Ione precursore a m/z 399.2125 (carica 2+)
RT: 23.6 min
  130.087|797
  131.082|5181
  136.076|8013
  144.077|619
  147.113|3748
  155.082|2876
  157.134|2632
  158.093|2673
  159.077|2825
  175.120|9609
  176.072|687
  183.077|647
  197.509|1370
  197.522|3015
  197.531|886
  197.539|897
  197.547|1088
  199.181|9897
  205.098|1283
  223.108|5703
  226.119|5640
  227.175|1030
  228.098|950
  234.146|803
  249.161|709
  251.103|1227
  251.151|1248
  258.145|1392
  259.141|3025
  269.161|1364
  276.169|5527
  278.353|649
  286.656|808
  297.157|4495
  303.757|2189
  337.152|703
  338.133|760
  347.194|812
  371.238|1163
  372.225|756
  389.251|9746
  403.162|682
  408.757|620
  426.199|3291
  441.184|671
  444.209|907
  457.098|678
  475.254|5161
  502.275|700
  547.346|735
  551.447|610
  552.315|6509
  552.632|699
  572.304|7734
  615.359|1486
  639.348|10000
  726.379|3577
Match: ASSYLTR
Chance of being right: 0.99
Modified residues: none; Elemental formula: C34H56N10O12; Precursor mass error: +3.2 ppm; Bonds covered: 6 of 6; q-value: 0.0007; Precursor neutral mass: 796.410 Da
Annotated peaks: {"y5": 639.35, "y3": 389.25, "y1": 175.12, "Imm-Y": 136.08, "y4": 552.32, "SY-CO internal": 223.11, "y2": 276.17, "a2": 131.08, "y6": 726.38, "y2-NH3": 259.14, "b2": 159.08, "y1-NH3": 158.09, "SY internal": 251.10, "y3-H2O": 371.24, "b3-H2O": 228.10, "SSY internal": 338.13, "y3-NH3": 372.23}

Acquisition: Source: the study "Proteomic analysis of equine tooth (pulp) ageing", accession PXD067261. Organism of origin: Equus caballus. The sample: material: dental pulp of cheek tooth; extract: guanidine hydrochloride extract. Protease used: trypsin. Acquired on Q Exactive HF.